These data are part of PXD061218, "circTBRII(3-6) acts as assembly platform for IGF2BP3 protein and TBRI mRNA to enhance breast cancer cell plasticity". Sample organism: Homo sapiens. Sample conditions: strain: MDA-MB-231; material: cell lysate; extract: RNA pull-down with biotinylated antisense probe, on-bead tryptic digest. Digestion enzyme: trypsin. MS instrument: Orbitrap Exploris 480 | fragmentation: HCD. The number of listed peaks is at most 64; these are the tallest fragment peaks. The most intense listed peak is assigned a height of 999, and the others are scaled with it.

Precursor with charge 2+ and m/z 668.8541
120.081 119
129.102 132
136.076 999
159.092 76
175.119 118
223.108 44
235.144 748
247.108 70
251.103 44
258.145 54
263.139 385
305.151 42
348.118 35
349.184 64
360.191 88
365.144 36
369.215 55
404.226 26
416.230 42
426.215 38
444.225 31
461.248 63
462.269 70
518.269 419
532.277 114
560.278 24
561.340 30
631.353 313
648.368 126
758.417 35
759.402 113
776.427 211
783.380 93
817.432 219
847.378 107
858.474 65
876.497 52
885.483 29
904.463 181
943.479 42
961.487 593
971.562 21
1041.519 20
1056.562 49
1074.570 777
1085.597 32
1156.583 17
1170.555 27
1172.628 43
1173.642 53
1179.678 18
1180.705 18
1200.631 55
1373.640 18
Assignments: imm(Y) (136.076); imm(W) (159.092); y1+ (175.119); a2+ (235.144); int. LGS (258.145); b2+ (263.139); y3+ (404.226); y4-NH3+ (444.225); y4+ (461.248); y5+ (518.269); y6+ (631.353); y7+ (817.432); y8+ (904.463); y9-H2O+ (943.479); y9+ (961.487); y10-H2O+ (1056.562); y10+ (1074.570); y11+ (1173.642)
Sequence: YVLGSWLGGTQR
P(correct): 99%
Next best: none
Molecular formula: C61H93N17O17; Calculated monoisotopic mass: 1335.6935 Da; Precursor mass error: +0.1 ppm; Explained intensity: 71%; Species: Homo sapiens; Neutral mass: 1335.694 Da; Cleavage: one end was not made by the enzyme; Order not fixed by the main ion series: T10-Q11